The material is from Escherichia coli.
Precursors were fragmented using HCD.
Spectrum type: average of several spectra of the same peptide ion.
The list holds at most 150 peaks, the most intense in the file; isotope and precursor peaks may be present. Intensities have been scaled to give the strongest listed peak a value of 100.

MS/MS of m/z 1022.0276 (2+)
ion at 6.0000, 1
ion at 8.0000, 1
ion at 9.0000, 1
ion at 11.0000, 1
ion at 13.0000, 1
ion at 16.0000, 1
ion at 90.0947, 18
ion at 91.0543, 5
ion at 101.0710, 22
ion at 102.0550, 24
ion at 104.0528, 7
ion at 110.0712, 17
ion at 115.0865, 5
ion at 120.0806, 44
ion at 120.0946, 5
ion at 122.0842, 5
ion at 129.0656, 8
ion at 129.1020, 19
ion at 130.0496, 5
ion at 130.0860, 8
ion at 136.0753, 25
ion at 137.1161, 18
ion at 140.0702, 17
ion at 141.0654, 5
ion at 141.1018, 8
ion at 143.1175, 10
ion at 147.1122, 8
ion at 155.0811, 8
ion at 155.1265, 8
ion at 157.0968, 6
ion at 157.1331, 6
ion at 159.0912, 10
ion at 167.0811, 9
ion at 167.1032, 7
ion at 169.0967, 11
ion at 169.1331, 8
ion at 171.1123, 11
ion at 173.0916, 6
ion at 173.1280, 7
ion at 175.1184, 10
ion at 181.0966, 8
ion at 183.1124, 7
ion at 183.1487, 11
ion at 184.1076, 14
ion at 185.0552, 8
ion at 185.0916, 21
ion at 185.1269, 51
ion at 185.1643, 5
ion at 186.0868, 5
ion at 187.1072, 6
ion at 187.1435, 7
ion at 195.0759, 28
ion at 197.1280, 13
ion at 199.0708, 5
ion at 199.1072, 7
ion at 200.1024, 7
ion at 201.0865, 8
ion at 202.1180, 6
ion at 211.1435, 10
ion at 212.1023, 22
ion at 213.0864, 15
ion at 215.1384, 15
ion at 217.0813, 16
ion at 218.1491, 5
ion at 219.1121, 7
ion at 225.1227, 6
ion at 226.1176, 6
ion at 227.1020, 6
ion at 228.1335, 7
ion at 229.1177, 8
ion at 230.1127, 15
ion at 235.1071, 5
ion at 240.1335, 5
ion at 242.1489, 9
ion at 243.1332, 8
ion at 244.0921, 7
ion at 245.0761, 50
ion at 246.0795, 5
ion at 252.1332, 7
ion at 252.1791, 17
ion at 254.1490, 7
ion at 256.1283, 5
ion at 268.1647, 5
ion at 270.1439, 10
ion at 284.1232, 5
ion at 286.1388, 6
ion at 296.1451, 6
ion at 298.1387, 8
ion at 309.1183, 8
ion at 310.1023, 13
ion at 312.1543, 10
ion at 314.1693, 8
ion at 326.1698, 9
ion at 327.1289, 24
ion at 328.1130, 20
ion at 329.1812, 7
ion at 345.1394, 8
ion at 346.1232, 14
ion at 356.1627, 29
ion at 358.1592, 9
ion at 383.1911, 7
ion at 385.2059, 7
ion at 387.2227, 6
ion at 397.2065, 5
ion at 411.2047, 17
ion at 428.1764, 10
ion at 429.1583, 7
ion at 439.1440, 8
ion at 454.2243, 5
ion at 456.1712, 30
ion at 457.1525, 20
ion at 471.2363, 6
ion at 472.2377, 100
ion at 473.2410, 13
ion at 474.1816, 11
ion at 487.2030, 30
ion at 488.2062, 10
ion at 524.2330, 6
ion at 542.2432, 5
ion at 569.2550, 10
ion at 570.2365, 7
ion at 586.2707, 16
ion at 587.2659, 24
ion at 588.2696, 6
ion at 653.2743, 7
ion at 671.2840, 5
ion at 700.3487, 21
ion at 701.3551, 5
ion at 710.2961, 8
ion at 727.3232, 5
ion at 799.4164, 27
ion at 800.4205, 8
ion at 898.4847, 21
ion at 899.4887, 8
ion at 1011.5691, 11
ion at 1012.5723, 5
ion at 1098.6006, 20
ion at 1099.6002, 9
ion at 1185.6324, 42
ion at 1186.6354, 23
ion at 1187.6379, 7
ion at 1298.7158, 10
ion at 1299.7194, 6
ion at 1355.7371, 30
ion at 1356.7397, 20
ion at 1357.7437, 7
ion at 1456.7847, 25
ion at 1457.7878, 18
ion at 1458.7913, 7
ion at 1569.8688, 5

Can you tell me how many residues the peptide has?
Its length is 19 residues.

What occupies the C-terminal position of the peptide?
It is arginine (R).

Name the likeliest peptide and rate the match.
QTDELTGLSSLVVLDSAER[Label:13C(6)15N(4)], 0.99

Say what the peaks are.
ion	m/z
a1	101.0710
immonium E	102.0550
internal-GL-CO	143.1175
internal-GL	171.1123
internal-AE-CO	173.0916
y1	185.1269
internal-LT-CO	187.1435
internal-LT-H2O	197.1280
internal-TD-H2O	199.0708
internal-AE	201.0865
a2	202.1180
b2-H2O	212.1023
b2-NH3	213.0864
internal-LT	215.1384
internal-TD	217.0813
internal-EL-H2O	225.1227
internal-LD	229.1177
b2	230.1127
internal-EL	243.1332
internal-DE	245.0761
internal-DE 13C	246.0795
y2	314.1693
b3-H2O	327.1289
b3-NH3	328.1130
b3	345.1394
internal-TDE	346.1232
internal-DEL	358.1592
y3	385.2059
internal-SSLV	387.2227
y4-H2O	454.2243
b4-H2O	456.1712
b4-NH3	457.1525
y4	472.2377
y4 13C	473.2410
b4	474.1816
b5-H2O	569.2550
b5-NH3	570.2365
b5	587.2659
b5 13C	588.2696
b6-NH3	671.2840
y6	700.3487
y6 13C	701.3551
b7-H2O	727.3232
y7	799.4164
y7 13C	800.4205
y8	898.4847
y8 13C	899.4887
y9	1011.5691
y9 13C	1012.5723
y10	1098.6006
y10 13C	1099.6002
y11	1185.6324
y11 13C	1186.6354
y11 13C2	1187.6379
y12	1298.7158
y12 13C	1299.7194
y13	1355.7371
y13 13C	1356.7397
y13 13C2	1357.7437
b14	1456.7847
b14 13C	1457.7878
b14 13C2	1458.7913
y15	1569.8688

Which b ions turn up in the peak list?
b2, b3, b4, b5 and b14.

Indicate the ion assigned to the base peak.
The peak at m/z 472.2377 belongs to y4, i.e. the last 4 residues (SAER), charge 1+.